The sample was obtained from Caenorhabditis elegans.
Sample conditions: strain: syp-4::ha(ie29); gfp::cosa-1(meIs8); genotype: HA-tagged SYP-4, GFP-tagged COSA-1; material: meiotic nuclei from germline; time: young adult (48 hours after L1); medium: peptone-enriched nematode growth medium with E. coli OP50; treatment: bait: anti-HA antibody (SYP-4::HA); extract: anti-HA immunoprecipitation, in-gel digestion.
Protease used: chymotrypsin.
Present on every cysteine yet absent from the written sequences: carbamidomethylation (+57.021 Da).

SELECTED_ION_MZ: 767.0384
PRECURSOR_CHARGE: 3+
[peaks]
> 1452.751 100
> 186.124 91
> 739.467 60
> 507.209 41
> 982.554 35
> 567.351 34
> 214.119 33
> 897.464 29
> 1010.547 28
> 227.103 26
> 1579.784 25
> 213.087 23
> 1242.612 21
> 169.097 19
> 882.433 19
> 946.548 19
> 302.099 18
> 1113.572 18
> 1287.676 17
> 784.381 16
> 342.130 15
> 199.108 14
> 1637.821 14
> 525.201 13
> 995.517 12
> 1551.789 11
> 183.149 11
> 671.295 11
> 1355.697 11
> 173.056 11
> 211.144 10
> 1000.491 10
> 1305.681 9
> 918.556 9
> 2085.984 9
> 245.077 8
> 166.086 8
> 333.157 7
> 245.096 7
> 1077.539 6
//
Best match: NVGDEFGQPIEISRLHPEDF, 90%
Chemical formula: C102H151N27O34 | Monoisotopic mass: 2298.0917 Da | Error: +0.7 ppm | Intensity explained: 54% | Source protein: Putative aminopeptidase W07G4.4 (lap-2, Q27245) | Position in protein: 417-436 | Precursor neutral mass: 2298.093 Da
Annotation: 166.086 = y(1), 507.209 = y(4), 1000.491 = y(8), 1113.572 = y(9), 1242.612 = y(10), 1355.697 = y(11), 1452.751 = y(12), 1637.821 = y(14), 2085.984 = y(18), 214.119 = b(2), 186.124 = a(2), 173.056 = int(GD), 183.149 = int(PI-CO), 199.108 = int(PE-CO), 211.144 = int(PI), 227.103 = int(PE), 245.077 = int(DE), 302.099 = int(GDE), 333.157 = int(FGQ), 342.130 = int(PED)